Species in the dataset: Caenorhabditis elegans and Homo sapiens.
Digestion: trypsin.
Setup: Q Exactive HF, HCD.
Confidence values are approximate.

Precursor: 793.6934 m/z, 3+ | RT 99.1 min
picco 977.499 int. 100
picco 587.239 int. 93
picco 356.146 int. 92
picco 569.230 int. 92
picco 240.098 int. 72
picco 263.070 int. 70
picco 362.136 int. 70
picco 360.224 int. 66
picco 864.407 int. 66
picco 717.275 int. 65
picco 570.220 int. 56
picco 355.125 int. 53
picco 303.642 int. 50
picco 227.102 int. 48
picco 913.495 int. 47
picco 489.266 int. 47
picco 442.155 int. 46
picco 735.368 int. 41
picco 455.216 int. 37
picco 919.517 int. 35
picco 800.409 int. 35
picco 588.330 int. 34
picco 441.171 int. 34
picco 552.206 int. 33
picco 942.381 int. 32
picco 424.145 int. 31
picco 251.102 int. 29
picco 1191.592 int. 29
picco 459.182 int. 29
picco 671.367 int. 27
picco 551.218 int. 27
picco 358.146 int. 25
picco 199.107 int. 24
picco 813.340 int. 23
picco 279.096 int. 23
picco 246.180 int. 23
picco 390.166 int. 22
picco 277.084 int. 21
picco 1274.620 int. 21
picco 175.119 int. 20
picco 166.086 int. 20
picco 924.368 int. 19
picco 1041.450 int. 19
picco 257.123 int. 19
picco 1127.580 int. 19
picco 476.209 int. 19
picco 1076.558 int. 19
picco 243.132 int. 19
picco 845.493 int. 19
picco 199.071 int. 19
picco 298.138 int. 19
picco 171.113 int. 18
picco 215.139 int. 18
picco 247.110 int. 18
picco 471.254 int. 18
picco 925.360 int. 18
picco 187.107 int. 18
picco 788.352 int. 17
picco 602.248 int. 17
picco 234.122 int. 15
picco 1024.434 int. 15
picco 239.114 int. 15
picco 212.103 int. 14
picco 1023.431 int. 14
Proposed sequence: QQDSQPEEVM[Oxidation]DVLEM[Oxidation]VENVK - 99%
Elemental formula: C97H159N25O40S2; Calculated mass: 2378.0618 Da; Explained intensity: 79%; Taxon: Homo sapiens; Order not shown by the fragments: D3-S4, P6-E7, V19-K20
Matched peaks: 977.50 y8, 587.24 b5, 356.15 int PEE, 569.23 b5-H2O, 240.10 b2-NH3, 263.07 int M[Oxidation]D, 362.14 int VM[Oxidation]D, 360.22 y3, 864.41 y7, 717.28 int PEEVM[Oxidation]D, 570.22 b5-NH3, 355.13 b3-NH3, 227.10 int PE, 913.50 y8-CH4SO, 489.27 y4, 442.16 b4-NH3, 735.37 y6, 455.22 int PEEV, 800.41 y7-CH4SO, 588.33 y5, 441.17 b4-H2O, 942.38 b8, 1191.59 y10, 459.18 b4, 671.37 y6-CH4SO, 199.11 int PE-CO, 813.34 b7, 246.18 y2, 390.17 int LEM[Oxidation], 277.08 int EM[Oxidation], 1274.62 y11-CH4SO, 924.37 b8-H2O, 1041.45 b9, 257.12 b2, 1076.56 y9, 243.13 int LE, 215.14 int LE-CO, 247.11 int VM[Oxidation], 471.25 y4-H2O, 925.36 b8-NH3, 602.25 int PEEVM[Oxidation], 1024.43 b9-NH3, 239.11 b2-H2O, 1023.43 b9-H2O